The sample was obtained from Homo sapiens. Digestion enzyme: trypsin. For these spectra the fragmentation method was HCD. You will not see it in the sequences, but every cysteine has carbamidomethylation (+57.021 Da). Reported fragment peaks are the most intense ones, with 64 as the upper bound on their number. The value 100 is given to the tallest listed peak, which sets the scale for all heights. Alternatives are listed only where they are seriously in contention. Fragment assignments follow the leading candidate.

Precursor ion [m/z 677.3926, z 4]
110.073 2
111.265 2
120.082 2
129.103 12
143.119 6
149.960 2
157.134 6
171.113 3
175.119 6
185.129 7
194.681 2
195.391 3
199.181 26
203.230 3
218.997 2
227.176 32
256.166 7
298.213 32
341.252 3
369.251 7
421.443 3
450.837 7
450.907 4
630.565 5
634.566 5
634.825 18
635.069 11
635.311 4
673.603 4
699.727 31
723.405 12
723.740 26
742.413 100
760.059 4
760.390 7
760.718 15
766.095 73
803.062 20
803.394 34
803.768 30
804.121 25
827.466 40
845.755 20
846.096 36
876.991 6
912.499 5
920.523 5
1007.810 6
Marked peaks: 175.119 [y1 +R], 920.523 [y17 2+], 699.727 [y20 3+ +GSL], 723.405 [y21 3+ +A], 742.413 [y22 3+ +G], 766.095 [y23 3+ +A], 827.466 [y25 3+ +AL], 227.176 [b2 +LL], 298.213 [b3 +A], 199.181 [a2], 157.134 [internal LA-CO], 185.129 [internal LA], 256.166 [internal ALA], 369.251 [internal LALA], 120.082 [imm(F)], 723.740 [y21 3+ iso1]
Candidate: LLALAGAGSLAAGFLLRPEPVRAASER
P(correct): 0.90
Also possible: none in contention
Elemental formula: C121H204N36O34 | Monoisotopic mass: 2705.5341 Da | Precursor mass error: +2.7 ppm | Explained intensity: 57% | Backbone bonds with an ion: 8 of 26 | Protein: Creatine kinase U-type, mitochondrial (CKMT1A, P12532) | Location: 17-43 | Organism: Homo sapiens | Precursor neutral mass: 2705.541 Da | Residues the ladder does not order: G8-L10, A11-E26